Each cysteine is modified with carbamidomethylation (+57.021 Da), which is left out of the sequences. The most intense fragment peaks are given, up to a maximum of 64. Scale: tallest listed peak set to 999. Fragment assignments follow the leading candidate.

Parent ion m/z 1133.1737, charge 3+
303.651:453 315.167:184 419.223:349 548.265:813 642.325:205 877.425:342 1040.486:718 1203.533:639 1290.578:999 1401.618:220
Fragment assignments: 419.223 (y4+), 548.265 (y5+ +E), 877.425 (y8+ +DTI), 1040.486 (y9+ +Y), 1290.578 (y11+ +SY), 315.167 (y3-NH3+), 1401.618 (y12-NH3+)
Peptide call: TSIEDLIDNMLAAMDTNMQSYYDTIESQGK (tentative, 60%)

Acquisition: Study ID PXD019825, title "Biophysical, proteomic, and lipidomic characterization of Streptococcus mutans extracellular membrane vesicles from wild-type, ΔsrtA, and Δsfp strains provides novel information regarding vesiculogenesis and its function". Sample origin: Streptococcus mutans serotype C. Streptococcus mutans wild type and deletion mutants of sortase A and the 4'-phosphopantetheinyl transferase Sfp were compared. These runs are the proteomes of cytoplasmic membrane preparations from each strain. The design tests how the gene deletions change the membrane proteome. Sample details: material: cytoplasmic membrane; medium: Terleckyj defined medium; genotype: sfp deletion. The protein sample was treated with trypsin for digestion. Instrument for these spectra: Q Exactive HF.